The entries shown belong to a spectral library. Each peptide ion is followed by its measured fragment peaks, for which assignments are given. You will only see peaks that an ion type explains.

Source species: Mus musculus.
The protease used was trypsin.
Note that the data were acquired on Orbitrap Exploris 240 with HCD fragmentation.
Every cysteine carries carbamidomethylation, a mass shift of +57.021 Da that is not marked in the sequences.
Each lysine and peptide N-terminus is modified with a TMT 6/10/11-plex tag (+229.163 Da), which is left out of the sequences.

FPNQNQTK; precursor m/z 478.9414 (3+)
716.391 / 13 "b4"; 605.388 / 11 "y3"; 588.330 / 27 "b3"; 560.339 / 9 "a3"; 477.323 / 41 "y2"; 377.238 / 100 "b1"; 376.275 / 85 "y1"; 349.243 / 12 "a1"; 230.170 / 90 "cleaved tag"
Confidence: very high, 99%

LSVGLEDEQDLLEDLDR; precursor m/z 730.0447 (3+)
1315.656 / 15 "b10"; 1072.571 / 20 "b8"; 988.494 / 39 "y8"; 943.531 / 55 "b7"; 873.467 / 37 "y7"; 828.502 / 55 "b6"; 760.383 / 66 "y6"; 699.459 / 71 "b5"; 671.465 / 19 "a5"; 647.298 / 53 "y5"
629.289 / 12 "y5-18"; 586.376 / 100 "b4"; 529.354 / 26 "b3"; 518.257 / 28 "y4"; 430.286 / 30 "b2"; 403.230 / 40 "y3"; 343.254 / 17 "b1"; 290.146 / 13 "y2"; 245.077 / 28 "int ED"; 244.092 / 17 "int QD"
230.170 / 50 "cleaved tag"; 227.066 / 22 "int ED-18"; 217.082 / 13 "int ED-28"; 175.119 / 55 "y1"
Confidence: very high, 99%

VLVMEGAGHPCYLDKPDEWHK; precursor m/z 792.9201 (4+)
1397.796 / 3 "y7"; 1123.613 / 10 "b9"; 1095.618 / 9 "a9"; 1040.536 / 20 "y6"; 1023.529 / 53 "y12^2"; 1006.522 / 10 "int PCYLDK"; 986.554 / 59 "b8"; 975.003 / 9 "y11^2"; 929.533 / 23 "b7"; 901.538 / 5 "a7"
894.988 / 10 "y10^2"; 886.438 / 5 "b14^2"; 858.495 / 17 "b6"; 828.456 / 15 "y4"; 813.456 / 6 "y9^2"; 801.473 / 14 "b5"; 781.074 / 4 "b17^3"; 756.914 / 6 "y8^2"; 682.688 / 11 "y12^3"; 672.431 / 13 "b4"
649.265 / 6 "int PCYLD"; 562.310 / 8 "b9^2"; 541.391 / 20 "b3"; 513.334 / 15 "y2"; 442.322 / 13 "b2"; 421.154 / 6 "int PCY"; 376.275 / 19 "y1"; 329.238 / 10 "b1"; 301.243 / 5 "a1"; 258.090 / 10 "int PC"
230.170 / 32 "cleaved tag"; 230.096 / 4 "int PC-28"; 110.071 / 100 "immonium H"
Confidence: very high, 99%